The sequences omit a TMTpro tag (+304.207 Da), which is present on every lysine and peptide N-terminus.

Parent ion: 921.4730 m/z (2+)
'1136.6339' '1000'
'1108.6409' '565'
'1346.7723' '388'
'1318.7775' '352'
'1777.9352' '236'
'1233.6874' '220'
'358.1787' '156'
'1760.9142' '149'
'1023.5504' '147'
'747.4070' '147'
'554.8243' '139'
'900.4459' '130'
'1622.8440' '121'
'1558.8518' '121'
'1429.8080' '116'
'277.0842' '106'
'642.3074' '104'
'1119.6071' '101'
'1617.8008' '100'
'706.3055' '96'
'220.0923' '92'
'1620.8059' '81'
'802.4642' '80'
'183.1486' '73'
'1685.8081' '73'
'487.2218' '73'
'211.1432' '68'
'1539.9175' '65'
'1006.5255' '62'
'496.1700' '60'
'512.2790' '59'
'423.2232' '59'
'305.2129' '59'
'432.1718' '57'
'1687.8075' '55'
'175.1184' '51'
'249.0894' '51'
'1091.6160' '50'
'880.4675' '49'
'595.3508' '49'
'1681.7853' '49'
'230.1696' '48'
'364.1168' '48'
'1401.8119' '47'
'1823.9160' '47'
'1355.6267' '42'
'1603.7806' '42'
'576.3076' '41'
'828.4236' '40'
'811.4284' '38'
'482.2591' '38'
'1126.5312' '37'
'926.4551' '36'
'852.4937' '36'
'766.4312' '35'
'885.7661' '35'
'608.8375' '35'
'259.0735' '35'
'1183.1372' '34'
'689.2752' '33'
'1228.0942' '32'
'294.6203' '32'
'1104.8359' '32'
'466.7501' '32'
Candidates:
- YREVNGLPIM(ox)ESN: 0.99
Chemical formula: C73[13C]7H129N19[15N]2O26S | Calculated monoisotopic mass: 1840.9314 Da | Share of listed intensity explained: 64% | Protein match: NADH dehydrogenase [ubiquinone] 1 beta subcomplex subunit 11, mitochondrial (Ndufb11, O09111) | Species: Mus musculus | Observed mass: 1840.931 Da | Cleavage: one end was not made by the enzyme | Residues the ladder does not order: Y1-V4, N5-G6, S12-N13
Peak labels:
- y2, 220.0923
- whole tag, 305.2129
- internal-PIM(ox), 358.1787
- internal-M(ox)ES, 364.1168
- y4-CH4SO, 432.1718
- internal-PIM(ox)E, 487.2218
- y4, 496.1700
- b6++, 512.2790
- b8-NH3++, 608.8375
- y6-CH4SO, 642.3074
- y6-NH3, 689.2752
- y6, 706.3055
- b10++, 747.4070
- b4, 852.4937
- y9-CH4SO, 926.4551
- b6-NH3, 1006.5255
- b6, 1023.5504
- a7, 1108.6409
- b7-NH3, 1119.6071
- b7, 1136.6339
- b8, 1233.6874
- a9, 1318.7775
- b9, 1346.7723
- b10-CH4SO, 1429.8080
- b11-CH4SO, 1558.8518
- b11, 1622.8440

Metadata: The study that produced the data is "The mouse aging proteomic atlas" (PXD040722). The specimen is from Mus musculus. Conditions of this sample: strain: C57BL/6J; genotype: wild type; mixed in run: ages 6, 15, 24 and 30 months. Digest: trypsin. Measurements were performed with Orbitrap Fusion Lumos as the instrument.